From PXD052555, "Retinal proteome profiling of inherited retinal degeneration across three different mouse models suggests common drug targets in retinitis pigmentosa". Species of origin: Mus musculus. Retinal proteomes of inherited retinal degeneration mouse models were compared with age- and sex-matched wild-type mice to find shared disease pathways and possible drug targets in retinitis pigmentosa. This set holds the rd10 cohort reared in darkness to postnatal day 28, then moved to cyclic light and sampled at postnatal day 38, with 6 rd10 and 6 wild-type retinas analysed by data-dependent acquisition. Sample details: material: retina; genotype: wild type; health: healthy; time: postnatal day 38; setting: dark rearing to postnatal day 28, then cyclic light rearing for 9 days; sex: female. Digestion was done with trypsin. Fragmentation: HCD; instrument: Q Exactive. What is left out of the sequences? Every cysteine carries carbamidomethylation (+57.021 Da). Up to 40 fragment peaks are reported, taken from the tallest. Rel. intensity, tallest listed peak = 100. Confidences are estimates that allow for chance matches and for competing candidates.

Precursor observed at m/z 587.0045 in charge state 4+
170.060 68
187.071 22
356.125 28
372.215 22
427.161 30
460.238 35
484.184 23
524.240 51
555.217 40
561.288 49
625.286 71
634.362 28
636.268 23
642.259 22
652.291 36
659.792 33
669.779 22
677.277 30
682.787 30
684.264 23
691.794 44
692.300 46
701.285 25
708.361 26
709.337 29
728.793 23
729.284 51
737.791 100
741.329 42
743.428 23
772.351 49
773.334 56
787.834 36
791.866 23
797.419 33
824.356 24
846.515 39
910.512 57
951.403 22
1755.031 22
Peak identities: 524.240 y4, 625.286 y5 +T, 772.351 y6 +F, 642.259 y11^2, 691.794 y12^2 +V, 741.329 y13^2 +V, 951.403 y17^2, 701.285 b7, 460.238 y4-CH4SO, 561.288 y5-CH4SO, 659.792 y12-CH4SO^2, 682.787 y12-H2O^2, 692.300 y12^2 13C
Likeliest peptide: WGEAGAEYVVESTGVFTTM[+15.9949]EK plus a calcium ion in place of two protons (+37.947 Da), site not determined (low, 40%)
Neutral mass: 2343.989 Da